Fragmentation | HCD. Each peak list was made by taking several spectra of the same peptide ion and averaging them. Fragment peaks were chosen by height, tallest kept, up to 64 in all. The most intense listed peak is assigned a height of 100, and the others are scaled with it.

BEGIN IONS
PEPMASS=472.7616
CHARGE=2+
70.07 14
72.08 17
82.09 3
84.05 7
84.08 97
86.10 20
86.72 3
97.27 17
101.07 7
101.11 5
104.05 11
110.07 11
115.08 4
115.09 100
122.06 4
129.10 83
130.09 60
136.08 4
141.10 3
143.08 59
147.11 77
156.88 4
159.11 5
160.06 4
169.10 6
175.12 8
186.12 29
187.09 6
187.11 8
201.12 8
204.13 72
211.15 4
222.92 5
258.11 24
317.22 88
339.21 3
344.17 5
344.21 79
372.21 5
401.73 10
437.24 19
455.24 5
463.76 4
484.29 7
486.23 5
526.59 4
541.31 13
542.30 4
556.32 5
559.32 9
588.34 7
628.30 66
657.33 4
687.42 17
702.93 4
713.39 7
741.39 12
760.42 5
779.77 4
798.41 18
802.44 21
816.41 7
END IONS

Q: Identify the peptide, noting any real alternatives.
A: AADVRDIGK
Chance of being right: 0.99

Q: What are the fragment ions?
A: imm(V) (72.08), imm(K-NH3) (84.08), imm(L/I) (86.10), imm(K) (101.11), a2 (115.09), y1-H2O (129.10), y1-NH3 (130.09), b2 (143.08), y1 (147.11), y2-H2O (186.12), y2-NH3 (187.11), y2 (204.13), b3 (258.11), y3 (317.22), y6(2+) (344.21), y7(2+) (401.73), y8(2+) (437.24), internal VRDI (484.29), internal DVRD (486.23), y5 (588.34), b6 (628.30), y6 (687.42), a7 (713.39), b7 (741.39), b8 (798.41), y7 (802.44)

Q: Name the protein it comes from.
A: Phosphoenolpyruvate-protein phosphotransferase (ptsI, P08839), residues 127 to 135.

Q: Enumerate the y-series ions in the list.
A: y1, y2, y3, y5, y6, y7 and y8.

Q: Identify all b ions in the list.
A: b2, b3, b6, b7 and b8.